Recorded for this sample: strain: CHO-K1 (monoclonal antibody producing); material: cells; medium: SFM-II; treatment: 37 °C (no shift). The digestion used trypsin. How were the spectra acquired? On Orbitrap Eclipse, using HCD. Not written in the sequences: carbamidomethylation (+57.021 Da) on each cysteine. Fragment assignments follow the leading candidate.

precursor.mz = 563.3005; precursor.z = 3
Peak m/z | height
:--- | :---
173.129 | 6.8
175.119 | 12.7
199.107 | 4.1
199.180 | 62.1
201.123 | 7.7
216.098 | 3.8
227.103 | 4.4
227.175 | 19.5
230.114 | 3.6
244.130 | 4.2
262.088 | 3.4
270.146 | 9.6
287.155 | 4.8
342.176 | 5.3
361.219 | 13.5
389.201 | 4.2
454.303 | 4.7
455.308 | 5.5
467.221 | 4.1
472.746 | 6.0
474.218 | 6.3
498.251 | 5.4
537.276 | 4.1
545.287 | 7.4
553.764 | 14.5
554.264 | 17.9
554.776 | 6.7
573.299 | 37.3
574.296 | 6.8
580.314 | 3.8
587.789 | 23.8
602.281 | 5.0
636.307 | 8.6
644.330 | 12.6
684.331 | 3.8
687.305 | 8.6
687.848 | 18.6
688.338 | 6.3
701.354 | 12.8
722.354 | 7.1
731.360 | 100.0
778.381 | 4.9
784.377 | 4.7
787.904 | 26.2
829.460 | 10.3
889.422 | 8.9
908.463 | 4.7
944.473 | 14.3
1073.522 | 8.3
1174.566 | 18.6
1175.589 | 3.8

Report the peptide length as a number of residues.
15 residues long.

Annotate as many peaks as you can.
y1 +R 175.12
y3 +SV 361.22
y5 +PD 573.30
y5^2 287.16
y6 +Q 701.35
y7 +K 829.46
y8 +D 944.47
y8^2 472.75
y9 +E 1073.52
y10 +T 1174.57
y10^2 587.79
y11^2 +I 644.33
y12^2 +S 687.85
y13^2 +S 731.36
y14^2 +L 787.90
b2 +LL 227.18
y4-NH3^2 230.11
y6-NH3 684.33
y6-H2O^2 342.18
y13-H2O^2 722.35
a2 199.18
internal LS-CO 173.13
internal LS 201.12
internal DK 244.13
internal SSIT 389.20
internal TEDK 474.22

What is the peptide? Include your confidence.
LLSSITEDKQPDSVR
How sure: confident, 99%
Next best: none

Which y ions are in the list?
y1, y3, y5, y6, y7, y8, y9, y10, y11, y12, y13 and y14.

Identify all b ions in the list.
b2.

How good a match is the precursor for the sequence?
With a calculated m/z of 563.3002, the error comes to +0.5 ppm.